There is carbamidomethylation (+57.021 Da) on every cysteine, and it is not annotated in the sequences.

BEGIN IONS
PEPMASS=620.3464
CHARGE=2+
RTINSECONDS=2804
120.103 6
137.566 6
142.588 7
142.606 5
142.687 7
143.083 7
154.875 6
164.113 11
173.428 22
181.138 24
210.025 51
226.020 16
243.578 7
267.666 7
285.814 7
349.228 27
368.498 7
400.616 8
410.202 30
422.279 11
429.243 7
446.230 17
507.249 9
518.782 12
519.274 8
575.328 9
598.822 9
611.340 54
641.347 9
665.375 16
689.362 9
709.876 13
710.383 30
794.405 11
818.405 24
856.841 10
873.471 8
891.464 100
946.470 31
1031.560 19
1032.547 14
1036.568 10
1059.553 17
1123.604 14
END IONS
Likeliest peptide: VSR[Label:13C(6)]PENEQLR[Label:13C(6)]
Estimated confidence: 0.99
Mods: a heavy SILAC label on R3 and a heavy SILAC label on R10 | Formula: C38[13C]12H86N18O18 | Monoisotopic mass: 1238.6770 Da | Precursor error: +1.0 ppm | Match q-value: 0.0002 | Species: Homo sapiens | Precursor neutral mass: 1238.678 Da | Residues the ladder does not order: V1-R3
Interpreted peaks: y1-17 at 164.113 | y1 at 181.138 | b3 at 349.228 | y3 at 422.279 | y7^2+ at 446.230 | y8-17^2+ at 518.782 | b5 at 575.328 | precursor-18^2+ at 611.340 | y5 at 665.375 | b6 at 689.362 | y6 at 794.405 | b7 at 818.405 | y7 at 891.464 | b8 at 946.470 | a9 at 1031.560 | y8-17 at 1036.568 | b9 at 1059.553 | y9-17 at 1123.604

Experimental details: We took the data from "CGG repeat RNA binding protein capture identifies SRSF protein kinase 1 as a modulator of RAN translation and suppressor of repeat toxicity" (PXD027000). Species of origin: Homo sapiens. Experimental condition: strain: HEK293T; material: cells; extract: FLAG pull-down of PP7-tagged RNA. Proteins were cut into peptides with trypsin. Note that the data were acquired on Orbitrap Fusion with HCD fragmentation.